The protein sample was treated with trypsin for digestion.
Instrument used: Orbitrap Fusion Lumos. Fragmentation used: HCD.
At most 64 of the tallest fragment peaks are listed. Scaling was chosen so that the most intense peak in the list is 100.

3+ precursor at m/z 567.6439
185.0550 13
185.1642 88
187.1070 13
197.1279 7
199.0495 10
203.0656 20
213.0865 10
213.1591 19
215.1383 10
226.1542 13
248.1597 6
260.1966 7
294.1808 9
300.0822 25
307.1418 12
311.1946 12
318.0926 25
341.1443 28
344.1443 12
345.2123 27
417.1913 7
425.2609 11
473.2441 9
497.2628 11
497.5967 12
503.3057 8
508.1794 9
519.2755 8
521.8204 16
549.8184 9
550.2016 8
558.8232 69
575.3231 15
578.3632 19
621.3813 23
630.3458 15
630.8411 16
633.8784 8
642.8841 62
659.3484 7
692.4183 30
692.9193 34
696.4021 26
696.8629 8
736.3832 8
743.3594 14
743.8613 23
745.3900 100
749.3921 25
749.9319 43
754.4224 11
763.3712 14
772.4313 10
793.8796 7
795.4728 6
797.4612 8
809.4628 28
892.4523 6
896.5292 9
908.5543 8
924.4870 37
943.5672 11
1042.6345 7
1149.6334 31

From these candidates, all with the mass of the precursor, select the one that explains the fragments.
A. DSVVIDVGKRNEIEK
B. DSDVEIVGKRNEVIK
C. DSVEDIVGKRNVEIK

B

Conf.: 99%
Fragment assignments: 185.06 -> b2-H2O+ | 203.07 -> b2+ | 260.20 -> y2+ | 300.08 -> b3-H2O+ | 318.09 -> b3+ | 344.14 -> internal-DVE | 521.82 -> y9++ | 578.36 -> y10++ | 633.88 -> y11-H2O++ | 642.88 -> y11++ | 692.42 -> y12++ | 692.92 -> y12++ isotope | 749.93 -> y13++ | 943.57 -> y8+ | 1042.63 -> y9+